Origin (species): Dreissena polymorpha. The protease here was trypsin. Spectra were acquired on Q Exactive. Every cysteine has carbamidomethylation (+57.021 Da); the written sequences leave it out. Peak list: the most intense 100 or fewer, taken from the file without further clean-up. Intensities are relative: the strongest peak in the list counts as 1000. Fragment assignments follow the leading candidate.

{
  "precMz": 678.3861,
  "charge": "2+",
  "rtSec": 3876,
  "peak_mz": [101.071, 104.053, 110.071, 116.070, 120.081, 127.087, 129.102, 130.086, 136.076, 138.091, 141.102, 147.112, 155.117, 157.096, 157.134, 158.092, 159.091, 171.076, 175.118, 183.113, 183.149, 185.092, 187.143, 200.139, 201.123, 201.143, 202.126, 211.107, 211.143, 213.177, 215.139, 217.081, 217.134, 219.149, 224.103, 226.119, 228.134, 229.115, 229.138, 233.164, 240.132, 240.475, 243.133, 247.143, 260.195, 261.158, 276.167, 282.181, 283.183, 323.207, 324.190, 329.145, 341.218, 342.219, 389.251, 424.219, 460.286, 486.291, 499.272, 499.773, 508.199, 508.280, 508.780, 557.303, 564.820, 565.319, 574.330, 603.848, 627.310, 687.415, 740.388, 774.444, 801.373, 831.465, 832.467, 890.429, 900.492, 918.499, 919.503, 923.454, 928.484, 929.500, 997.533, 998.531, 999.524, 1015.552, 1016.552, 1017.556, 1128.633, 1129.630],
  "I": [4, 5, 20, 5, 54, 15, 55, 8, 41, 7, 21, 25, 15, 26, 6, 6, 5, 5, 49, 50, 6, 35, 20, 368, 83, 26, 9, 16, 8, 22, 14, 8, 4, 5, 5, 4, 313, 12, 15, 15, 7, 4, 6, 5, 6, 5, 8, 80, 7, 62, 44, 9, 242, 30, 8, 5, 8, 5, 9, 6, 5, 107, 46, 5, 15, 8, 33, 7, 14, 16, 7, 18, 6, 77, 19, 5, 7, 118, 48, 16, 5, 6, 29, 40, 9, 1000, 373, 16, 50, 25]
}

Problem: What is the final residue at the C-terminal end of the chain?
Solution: Arginine, R.

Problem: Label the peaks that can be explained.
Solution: 157.096 = internal PS-CO, 158.092 = y(1)-NH3, 175.118 = y(1), 183.113 = internal SI-H2O, 183.149 = internal LP-CO, 185.092 = internal PS, 187.143 = internal LT-CO, 200.139 = a(2), 201.123 = internal SI, 201.143 = a(2) 13C, 202.126 = internal SI 13C, 211.107 = b(2)-NH3, 211.143 = internal LP, 215.139 = internal LT, 228.134 = b(2), 229.138 = b(2) 13C, 276.167 = y(2), 323.207 = b(3)-H2O, 324.190 = b(3)-NH3, 329.145 = internal PSGS, 341.218 = b(3), 342.219 = b(3) 13C, 389.251 = y(3), 460.286 = y(4), 499.272 = y(10)-H2O²⁺, 499.773 = y(10)-H2O²⁺ 13C, 508.280 = y(10)²⁺, 508.780 = y(10)²⁺ 13C, 557.303 = y(5)-NH3, 564.820 = y(11)²⁺, 565.319 = y(11)²⁺ 13C, 574.330 = y(5), 687.415 = y(6), 774.444 = y(7), 831.465 = y(8), 832.467 = y(8) 13C, 900.492 = y(9)-H2O, 918.499 = y(9), 919.503 = y(9) 13C, 997.533 = y(10)-H2O, 998.531 = y(10)-NH3, 1015.552 = y(10), 1016.552 = y(10) 13C, 1017.556 = y(10) 13C2, 1128.633 = y(11), 1129.630 = y(11) 13C

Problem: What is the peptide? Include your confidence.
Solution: NLLPSGSINALTR 0.99

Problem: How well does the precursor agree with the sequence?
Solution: With a calculated m/z of 678.3857, the error comes to +0.6 ppm.

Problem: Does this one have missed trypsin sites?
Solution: None present.

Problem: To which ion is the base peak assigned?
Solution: The peak at m/z 1015.552 is the ion y(10), which here means the last 10 residues (PSGSINALTR), charge 1+.

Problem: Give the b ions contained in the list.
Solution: b2 and b3.